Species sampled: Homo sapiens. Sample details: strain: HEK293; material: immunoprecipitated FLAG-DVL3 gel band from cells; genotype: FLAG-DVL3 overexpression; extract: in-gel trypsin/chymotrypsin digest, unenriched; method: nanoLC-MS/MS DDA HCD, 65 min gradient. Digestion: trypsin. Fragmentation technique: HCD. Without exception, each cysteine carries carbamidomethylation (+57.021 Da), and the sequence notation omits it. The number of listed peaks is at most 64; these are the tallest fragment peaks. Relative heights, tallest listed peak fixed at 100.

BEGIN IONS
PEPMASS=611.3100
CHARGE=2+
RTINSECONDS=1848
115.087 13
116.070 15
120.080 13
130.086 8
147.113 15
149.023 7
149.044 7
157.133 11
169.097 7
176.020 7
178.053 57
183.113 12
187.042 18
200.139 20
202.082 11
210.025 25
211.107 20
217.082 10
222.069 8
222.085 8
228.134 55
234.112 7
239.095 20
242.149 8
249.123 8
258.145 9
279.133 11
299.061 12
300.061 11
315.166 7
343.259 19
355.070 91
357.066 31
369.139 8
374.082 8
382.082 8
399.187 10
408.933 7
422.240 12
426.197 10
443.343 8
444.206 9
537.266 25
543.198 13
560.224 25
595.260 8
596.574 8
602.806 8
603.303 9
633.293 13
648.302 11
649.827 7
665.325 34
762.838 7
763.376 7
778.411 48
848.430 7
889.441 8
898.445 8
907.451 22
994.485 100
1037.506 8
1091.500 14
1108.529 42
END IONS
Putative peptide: INSELQDFQK
Match probability: 99%
Chemical formula: C53H84N14O19
Calculated monoisotopic mass: 1220.6037 Da
Mass error: +1.4 ppm
Matched intensity: 47%
Measured neutral mass: 1220.605 Da
Cleavage: one end was not made by the enzyme
Ions assigned: [(120.080, "F immonium"), (130.086, "y1-NH3+"), (147.113, "y1+"), (200.139, "a2+"), (202.082, "internal NS"), (211.107, "b2-NH3+"), (217.082, "internal SE"), (228.134, "b2+"), (242.149, "internal LQ"), (258.145, "y2-NH3+"), (315.166, "b3+"), (422.240, "y3+"), (426.197, "b4-H2O+"), (444.206, "b4+"), (537.266, "y4+"), (648.302, "y5-NH3+"), (665.325, "y5+"), (778.411, "y6+"), (889.441, "y7-H2O+"), (907.451, "y7+"), (994.485, "y8+"), (1091.500, "y9-NH3+"), (1108.529, "y9+")]